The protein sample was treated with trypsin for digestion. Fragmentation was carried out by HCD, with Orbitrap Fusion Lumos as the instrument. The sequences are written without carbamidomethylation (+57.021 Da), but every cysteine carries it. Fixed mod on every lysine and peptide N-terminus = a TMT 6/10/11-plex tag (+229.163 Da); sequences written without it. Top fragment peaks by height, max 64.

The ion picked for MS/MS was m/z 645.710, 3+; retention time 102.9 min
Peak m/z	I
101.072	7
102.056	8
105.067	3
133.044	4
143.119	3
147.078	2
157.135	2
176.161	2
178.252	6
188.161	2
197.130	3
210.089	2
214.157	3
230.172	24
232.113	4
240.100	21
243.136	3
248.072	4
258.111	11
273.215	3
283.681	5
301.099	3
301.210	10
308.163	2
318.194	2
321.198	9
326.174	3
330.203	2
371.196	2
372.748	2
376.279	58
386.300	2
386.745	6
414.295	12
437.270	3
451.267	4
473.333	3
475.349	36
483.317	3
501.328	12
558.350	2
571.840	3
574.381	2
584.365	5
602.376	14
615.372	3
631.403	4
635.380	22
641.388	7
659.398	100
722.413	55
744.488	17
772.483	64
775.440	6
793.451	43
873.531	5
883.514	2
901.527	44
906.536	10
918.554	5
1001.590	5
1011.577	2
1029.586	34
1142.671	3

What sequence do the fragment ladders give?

Charge 3+ and m/z 645.710 put the neutral mass of the precursor at 1934.108 Da.

The y series is read from the C-terminus and starts from water plus a proton (19.018):
y1 376.279: +357.261 = K(+229.16)
y2 475.349: +99.070 = V
y3 635.380: +160.031 = C(+57.02)
y4 722.413: +87.033 = S
y5 793.451: +71.038 = A
y6 906.536: +113.085 = L/I
From: last y ion; to: whole peptide (MH+); difference: 1028.58 = residues left unassigned

The b ions, taken from the N-terminus, build up from a proton (1.007):
b1 301.210: +300.203 = A with the terminal +229.16
b2 414.295: +113.085 = L/I
b3 501.328: +87.033 = S
b4 602.376: +101.048 = T
b5 659.398: +57.022 = G
b6 772.483: +113.085 = L/I
b7 901.527: +129.044 = E
b8 1029.586: +128.059 = Q
b9 1142.671: +113.085 = L/I

Spectrum assigned to ALSTGIEQLASCVK (calc. 1934.091 Da). Caveat: nothing in these steps tells L from I.

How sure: secure, 99%
Matched peaks:
101.072	immonium Q
102.056	immonium E
133.044	immonium C(cam)
230.172	tag ion
240.100	int(EQ-H2O)
243.136	int(IE)
248.072	int(SC)
258.111	int(EQ)
273.215	a1
301.210	b1
318.194	y3++
371.196	int(IEQ)
376.279	y1
386.300	a2
414.295	b2
473.333	a3
475.349	y2
483.317	b3-H2O
501.328	b3
574.381	a4
584.365	b4-H2O
602.376	b4
631.403	a5
635.380	y3
641.388	b5-H2O
659.398	b5
722.413	y4
744.488	a6
772.483	b6
775.440	y5-H2O
793.451	y5
873.531	a7
883.514	b7-H2O
901.527	b7
906.536	y6
1001.590	a8
1011.577	b8-H2O
1029.586	b8
1142.671	b9